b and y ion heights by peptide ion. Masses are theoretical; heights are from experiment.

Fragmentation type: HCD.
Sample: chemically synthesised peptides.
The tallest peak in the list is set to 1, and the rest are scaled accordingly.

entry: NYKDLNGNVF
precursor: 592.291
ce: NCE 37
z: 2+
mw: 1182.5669
peak_mz: [919.4268, 805.3839, 748.3624, 634.3195, 521.2354, 406.2085, 278.1135, 265.1547, 166.0863]
I: [0.40, 0.35, 0.20, 0.30, 0.35, 0.05, 0.15, 0.25, 1.00]
annotation: ["b(8)+", "b(7)+", "b(6)+", "b(5)+", "b(4)+", "b(3)+", "b(2)+", "y(2)+", "y(1)+"]

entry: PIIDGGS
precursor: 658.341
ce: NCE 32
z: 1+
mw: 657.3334
peak_mz: [561.2878, 553.2980, 496.2766, 448.2038, 439.2551, 335.1198, 324.2282, 220.0928, 211.1441, 163.0713, 106.0499]
I: [0.04, 0.04, 0.05, 0.17, 0.30, 0.08, 0.24, 0.06, 1.00, 0.02, 0.02]
annotation: ["y(6)+", "b(6)+", "b(5)+", "y(5)+", "b(4)+", "y(4)+", "b(3)+", "y(3)+", "b(2)+", "y(2)+", "y(1)+"]

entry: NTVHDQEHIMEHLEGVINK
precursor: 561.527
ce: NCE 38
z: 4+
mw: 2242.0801
peak_mz: [1334.5793, 1205.5367, 1169.5983, 1074.4963, 1038.5579, 961.4122, 885.8969, 857.3861, 824.3533, 792.8648, 772.4564, 736.3228, 710.3743, 695.3107, 667.7933, 659.3723, 603.2720, 590.9337, 571.9265, 567.2521, 537.7518, 530.3297, 491.2176, 481.2097, 473.3082, 455.2613, 452.2252, 374.2398, 315.1663, 284.1297, 261.1557, 216.0979, 147.1128]
I: [0.08, 0.03, 0.07, 0.02, 0.06, 0.12, 0.06, 0.03, 0.17, 0.02, 0.18, 0.15, 0.07, 0.07, 0.20, 0.38, 0.10, 0.06, 0.07, 0.17, 0.16, 0.39, 0.09, 0.30, 0.03, 0.08, 0.07, 0.39, 0.07, 0.08, 1.00, 0.45, 0.64]
annotation: ["b(11)+", "b(10)+", "y(10)+", "b(9)+", "y(9)+", "b(8)+", "b(15)++", "b(14)++", "b(7)+", "b(13)++", "y(7)+", "b(12)++", "y(12)++", "b(6)+", "b(11)++", "y(6)+", "b(10)++", "b(15)+++", "b(14)+++", "b(5)+", "b(9)++", "y(5)+", "b(12)+++", "b(8)++", "y(4)+", "y(8)++", "b(4)+", "y(3)+", "b(3)+", "b(5)++", "y(2)+", "b(2)+", "y(1)+"]

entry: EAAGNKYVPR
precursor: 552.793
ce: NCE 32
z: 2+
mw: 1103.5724
peak_mz: [975.5370, 776.4413, 734.3468, 662.3984, 534.3035, 488.2722, 452.7536, 443.1885, 417.2350, 388.7243, 371.2401, 331.7029, 329.1456, 286.1454, 272.1717, 272.1241, 201.0870, 175.1190]
I: [0.03, 0.18, 0.06, 0.35, 0.91, 0.53, 1.00, 0.05, 0.33, 0.11, 0.38, 0.03, 0.03, 0.08, 0.73, 0.18, 0.94, 0.71]
annotation: ["y(9)+", "y(6)+", "b(7)+", "y(5)+", "y(4)+", "y(9)++", "y(8)++", "b(5)+", "y(7)++", "y(6)++", "y(3)+", "y(5)++", "b(4)+", "b(6)++", "y(2)+", "b(3)+", "b(2)+", "y(1)+"]

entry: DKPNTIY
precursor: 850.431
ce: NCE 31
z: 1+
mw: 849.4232
peak_mz: [735.4036, 669.3566, 607.3086, 556.2725, 510.2558, 455.2249, 396.2129, 341.1819, 295.1652, 244.1292]
I: [0.13, 0.33, 1.00, 0.18, 0.05, 0.06, 0.06, 0.06, 0.07, 0.09]
annotation: ["y(6)+", "b(6)+", "y(5)+", "b(5)+", "y(4)+", "b(4)+", "y(3)+", "b(3)+", "y(2)+", "b(2)+"]

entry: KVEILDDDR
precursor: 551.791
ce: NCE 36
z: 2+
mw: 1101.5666
peak_mz: [974.4789, 875.4105, 813.4352, 746.3679, 698.4083, 633.2839, 583.3813, 520.1998, 470.2973, 405.1729, 357.2133, 290.1459, 228.1707, 175.1190]
I: [0.55, 1.00, 0.03, 0.37, 0.01, 0.34, 0.02, 0.16, 0.04, 0.27, 0.07, 0.68, 0.08, 0.37]
annotation: ["y(8)+", "y(7)+", "b(7)+", "y(6)+", "b(6)+", "y(5)+", "b(5)+", "y(4)+", "b(4)+", "y(3)+", "b(3)+", "y(2)+", "b(2)+", "y(1)+"]

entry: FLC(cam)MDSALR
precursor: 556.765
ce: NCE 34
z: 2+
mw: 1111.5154
peak_mz: [965.4543, 852.3702, 692.3396, 561.2991, 483.2308, 446.2722, 426.6888, 421.1904, 359.2401, 288.2030, 261.1598, 175.1190]
I: [0.10, 1.00, 0.37, 0.29, 0.01, 0.28, 0.08, 0.07, 0.03, 0.03, 0.10, 0.09]
annotation: ["y(8)+", "y(7)+", "y(6)+", "y(5)+", "y(8)++", "y(4)+", "y(7)++", "b(3)+", "y(3)+", "y(2)+", "b(2)+", "y(1)+"]